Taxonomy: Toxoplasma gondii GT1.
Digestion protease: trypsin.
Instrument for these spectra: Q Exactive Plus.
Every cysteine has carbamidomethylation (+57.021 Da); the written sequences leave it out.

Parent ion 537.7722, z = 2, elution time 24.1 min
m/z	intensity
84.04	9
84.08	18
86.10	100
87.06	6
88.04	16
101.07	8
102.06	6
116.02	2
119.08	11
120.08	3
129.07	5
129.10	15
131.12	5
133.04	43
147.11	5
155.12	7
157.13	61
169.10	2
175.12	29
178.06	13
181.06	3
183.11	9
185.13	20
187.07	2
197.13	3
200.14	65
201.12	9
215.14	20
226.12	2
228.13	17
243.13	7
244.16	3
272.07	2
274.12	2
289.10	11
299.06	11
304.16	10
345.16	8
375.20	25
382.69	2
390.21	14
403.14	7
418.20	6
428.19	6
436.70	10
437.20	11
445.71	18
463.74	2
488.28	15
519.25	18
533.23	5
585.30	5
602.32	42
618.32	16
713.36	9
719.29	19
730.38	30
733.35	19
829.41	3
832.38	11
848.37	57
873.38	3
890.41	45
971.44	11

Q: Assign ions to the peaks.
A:
86.10	imm L/I
200.14	int. NI-CO
157.13	a2
890.41	y7
133.04	imm C(cam)
602.32	y5
730.38	y6
175.12	y1
375.20	y3
185.13	b2
445.71	y7²⁺
228.13	int. NI
488.28	y4
289.10	int. CQ
437.20	y7-NH3²⁺
436.70	y7-H2O²⁺
304.16	y2
713.36	y6-NH3
84.04	imm E-H2O
101.07	imm Q
345.16	b3
403.14	int. CQN
87.06	imm N
102.06	imm E
585.30	y5-NH3
873.38	y7-NH3
274.12	int. LC

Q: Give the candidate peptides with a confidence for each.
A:
* ALCQNIAER (confidence 0.99)

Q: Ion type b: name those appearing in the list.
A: b2 and b3.

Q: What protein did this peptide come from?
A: glutamine--fructose-6-phosphate transaminase (isomerizing) (TGGT1_231350, S7V2L2), residues 742 to 750.